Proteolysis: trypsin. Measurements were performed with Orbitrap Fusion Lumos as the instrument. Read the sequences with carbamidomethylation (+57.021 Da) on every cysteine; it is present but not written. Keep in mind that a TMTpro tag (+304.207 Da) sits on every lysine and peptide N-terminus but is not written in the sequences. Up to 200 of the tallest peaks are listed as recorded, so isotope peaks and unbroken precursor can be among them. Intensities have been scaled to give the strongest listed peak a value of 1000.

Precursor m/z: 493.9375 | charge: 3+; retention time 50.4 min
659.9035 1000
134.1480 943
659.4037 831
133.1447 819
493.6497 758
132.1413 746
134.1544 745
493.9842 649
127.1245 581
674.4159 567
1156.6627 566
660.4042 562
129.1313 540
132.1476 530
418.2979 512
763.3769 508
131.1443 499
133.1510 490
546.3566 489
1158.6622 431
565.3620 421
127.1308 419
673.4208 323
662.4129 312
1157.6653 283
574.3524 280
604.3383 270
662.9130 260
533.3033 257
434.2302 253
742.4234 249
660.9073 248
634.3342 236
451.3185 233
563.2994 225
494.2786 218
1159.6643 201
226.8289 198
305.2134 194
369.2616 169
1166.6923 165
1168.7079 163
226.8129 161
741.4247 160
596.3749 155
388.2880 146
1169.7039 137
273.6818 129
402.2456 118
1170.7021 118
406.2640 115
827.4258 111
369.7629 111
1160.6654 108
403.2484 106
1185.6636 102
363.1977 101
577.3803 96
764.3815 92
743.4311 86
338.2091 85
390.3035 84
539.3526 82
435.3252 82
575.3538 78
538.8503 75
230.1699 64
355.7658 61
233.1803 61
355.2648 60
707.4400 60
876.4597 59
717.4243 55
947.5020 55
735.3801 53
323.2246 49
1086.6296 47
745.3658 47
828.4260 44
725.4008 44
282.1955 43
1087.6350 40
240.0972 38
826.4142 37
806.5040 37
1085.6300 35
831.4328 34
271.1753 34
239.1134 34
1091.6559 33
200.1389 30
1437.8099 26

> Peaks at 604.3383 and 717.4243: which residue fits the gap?
They sit 113.0860 apart, and that matches leucine or isoleucine (L/I) (residue mass 113.0841).

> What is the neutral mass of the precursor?
Result 1478.791 Da; calc: (m/z − 1.00728) × 3.

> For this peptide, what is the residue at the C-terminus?
The residue is arginine (R).

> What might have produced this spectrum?
EEAELAVASTR
P(correct): 99%
Other candidates: -

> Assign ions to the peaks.
- 127.1245: reporter ion
- 127.1308: reporter ion
- 129.1313: reporter ion
- 131.1443: reporter ion
- 132.1413: reporter ion
- 132.1476: reporter ion
- 133.1447: reporter ion
- 133.1510: reporter ion
- 134.1480: reporter ion
- 134.1544: reporter ion
- 305.2134: whole tag
- 363.1977: y3
- 406.2640: a1
- 434.2302: y4
- 533.3033: y5
- 563.2994: b2
- 604.3383: y6
- 634.3342: b3
- 717.4243: y7
- 735.3801: a4
- 745.3658: b4-H2O
- 763.3769: b4
- 764.3815: b4 13C
- 876.4597: b5
- 947.5020: b6

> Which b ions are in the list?
b2, b3, b4, b5 and b6.